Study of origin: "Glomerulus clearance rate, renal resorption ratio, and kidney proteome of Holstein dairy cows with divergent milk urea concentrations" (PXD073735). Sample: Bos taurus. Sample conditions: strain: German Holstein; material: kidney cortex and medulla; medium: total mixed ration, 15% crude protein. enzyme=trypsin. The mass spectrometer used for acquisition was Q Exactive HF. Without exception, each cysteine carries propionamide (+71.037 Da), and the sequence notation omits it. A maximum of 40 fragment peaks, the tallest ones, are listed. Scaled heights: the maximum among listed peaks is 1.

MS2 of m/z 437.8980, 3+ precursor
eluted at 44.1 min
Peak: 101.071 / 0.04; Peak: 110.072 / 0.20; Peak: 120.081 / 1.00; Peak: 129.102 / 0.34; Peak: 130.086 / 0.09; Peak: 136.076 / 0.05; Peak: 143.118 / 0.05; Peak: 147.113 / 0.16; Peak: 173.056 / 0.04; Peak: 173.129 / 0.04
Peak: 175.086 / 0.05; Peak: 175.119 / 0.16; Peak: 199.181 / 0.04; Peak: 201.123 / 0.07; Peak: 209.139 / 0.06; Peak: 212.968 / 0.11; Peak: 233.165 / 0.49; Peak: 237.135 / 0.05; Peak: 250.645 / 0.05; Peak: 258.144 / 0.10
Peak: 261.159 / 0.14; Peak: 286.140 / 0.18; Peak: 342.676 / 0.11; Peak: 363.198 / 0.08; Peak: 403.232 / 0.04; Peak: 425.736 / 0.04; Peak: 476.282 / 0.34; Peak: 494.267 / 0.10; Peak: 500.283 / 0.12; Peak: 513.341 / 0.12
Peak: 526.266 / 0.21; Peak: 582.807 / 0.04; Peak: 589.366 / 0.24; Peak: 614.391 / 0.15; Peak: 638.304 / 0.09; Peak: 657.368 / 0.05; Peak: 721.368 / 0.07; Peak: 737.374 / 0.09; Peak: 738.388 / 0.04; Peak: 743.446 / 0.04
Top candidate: FLSDKWM(ox)LQK
Match confidence: high
Other contenders: none
Chemical formula: C61H94N14O16S
Theoretical neutral mass: 1310.6693 Da
Backbone bonds with an ion: 4 of 9
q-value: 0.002
Protein match: Cystathionine beta-synthase (CBS, A0A3Q1LSY7)
Residues: 412-421
Protein's organism: Bos taurus
Neutral mass: 1310.672 Da
Residues the ladder does not order: S3-K5, W6-Q9
Peak assignments: 120.08 = imm(F); 233.17 = a2; 129.10 = y1-H2O; 526.27 = y8 2+; 147.11 = y1; 261.16 = b2; 494.27 = y8-CH4SO 2+; 258.14 = y2-NH3; 130.09 = y1-NH3; 201.12 = LS internal; 721.37 = y5; 657.37 = y5-CH4SO; 101.07 = imm(Q); 173.13 = LS-CO internal; 582.81 = y9 2+